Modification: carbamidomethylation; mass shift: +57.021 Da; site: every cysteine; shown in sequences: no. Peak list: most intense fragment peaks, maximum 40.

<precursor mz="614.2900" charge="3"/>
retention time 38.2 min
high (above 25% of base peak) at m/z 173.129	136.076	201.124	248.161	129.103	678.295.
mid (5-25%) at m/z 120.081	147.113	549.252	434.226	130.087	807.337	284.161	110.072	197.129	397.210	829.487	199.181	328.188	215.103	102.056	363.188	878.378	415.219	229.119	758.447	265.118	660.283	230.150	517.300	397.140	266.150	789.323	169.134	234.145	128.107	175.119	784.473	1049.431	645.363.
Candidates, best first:
* SIVDLYTGNAEEDADTK	99%
Modified residues: none
Formula: C77H121N19O33
Calculated mass: 1839.8374 Da
Mass error: +5.8 ppm
Share of listed intensity explained: 76%
Source protein: ERO1-like protein beta (ERO1B, Q86YB8)
Residues: 324-340
Labelled peaks: a2 at 173.129, imm Y at 136.076, b2 at 201.124, y2 at 248.161, y1-H2O at 129.103, y6 at 678.295, y1 at 147.113, y5 at 549.252, y4 at 434.226, y1-NH3 at 130.087, y7 at 807.337, b4-H2O at 397.210, internal IVD at 328.188, internal VD at 215.103, imm E at 102.056, y3 at 363.188, y8 at 878.378, b4 at 415.219, internal DL at 229.119, internal YT at 265.118, y6-H2O at 660.283, y2-H2O at 230.150, y7-H2O at 789.323, y10 at 1049.431

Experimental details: Sample from Homo sapiens. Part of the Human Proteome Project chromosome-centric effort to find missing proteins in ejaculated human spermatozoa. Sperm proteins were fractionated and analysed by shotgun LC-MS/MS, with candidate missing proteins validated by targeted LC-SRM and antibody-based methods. Sample conditions: material: ejaculated spermatozoa. Proteins were digested with trypsin. The experiment used HCD for fragmentation.